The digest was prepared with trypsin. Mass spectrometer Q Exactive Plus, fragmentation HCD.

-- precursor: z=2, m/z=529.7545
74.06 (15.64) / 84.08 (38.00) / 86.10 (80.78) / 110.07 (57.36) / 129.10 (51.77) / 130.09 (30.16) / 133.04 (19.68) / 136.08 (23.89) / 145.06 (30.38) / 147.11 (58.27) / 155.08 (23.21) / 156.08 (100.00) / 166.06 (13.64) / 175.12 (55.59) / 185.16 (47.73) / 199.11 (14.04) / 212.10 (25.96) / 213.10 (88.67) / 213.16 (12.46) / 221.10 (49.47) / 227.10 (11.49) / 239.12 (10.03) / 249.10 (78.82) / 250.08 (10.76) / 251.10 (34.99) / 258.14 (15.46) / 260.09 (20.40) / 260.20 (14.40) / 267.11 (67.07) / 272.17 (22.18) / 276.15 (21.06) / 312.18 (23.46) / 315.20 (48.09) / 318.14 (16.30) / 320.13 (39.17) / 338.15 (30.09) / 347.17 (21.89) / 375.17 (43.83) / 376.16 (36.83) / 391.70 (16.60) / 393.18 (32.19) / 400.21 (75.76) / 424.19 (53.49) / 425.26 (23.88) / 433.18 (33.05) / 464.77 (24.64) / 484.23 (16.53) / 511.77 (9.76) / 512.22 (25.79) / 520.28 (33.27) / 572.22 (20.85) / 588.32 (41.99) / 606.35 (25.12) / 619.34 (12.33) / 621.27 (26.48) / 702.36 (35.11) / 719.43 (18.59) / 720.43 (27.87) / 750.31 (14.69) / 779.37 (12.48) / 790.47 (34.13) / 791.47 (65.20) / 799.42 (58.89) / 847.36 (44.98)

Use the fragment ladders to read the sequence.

Precursor neutral mass is 1057.494 Da (m/z 529.7545, charge state 2+).

y series read C-terminus first; origin at water plus a proton (19.018):
y1 175.12: +156.10 = R
y2 312.18: +137.06 = H
y3 425.26: +113.08 = L/I
y4 588.32: +163.06 = Y
y5 702.36: +114.04 = N
y6 799.42: +97.06 = P
Subtract the last y ion from the whole peptide (MH+): 259.08 = a mass that would fit C(+57.02) + V, or M + Q

b series from the N-terminal end, starting value H+ (1.007):
b2 145.06: +144.05 = a mass that would fit G + S
b3 260.09: +115.03 = D

So far the sequence reads <gap 144.05>DPNYLHR, with masses in place of the unread parts. L = Leu or Ile.

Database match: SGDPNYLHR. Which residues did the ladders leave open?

SG accounts for the 144.05 gap (calc. 144.053).
Whole peptide: calculated 1057.494 Da, measured 1057.494.

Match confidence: secure
Assignments:
175.12,y1+ +R
312.18,y2+ +H
425.26,y3+ +L
588.32,y4+ +Y
702.36,y5+ +N
799.42,y6+ +P
400.21,y6++
145.06,b2+ +SG
260.09,b3+ +D
391.70,y6-NH3++
375.17,int PNY
86.10,imm. L/I
110.07,imm. H
136.08,imm. Y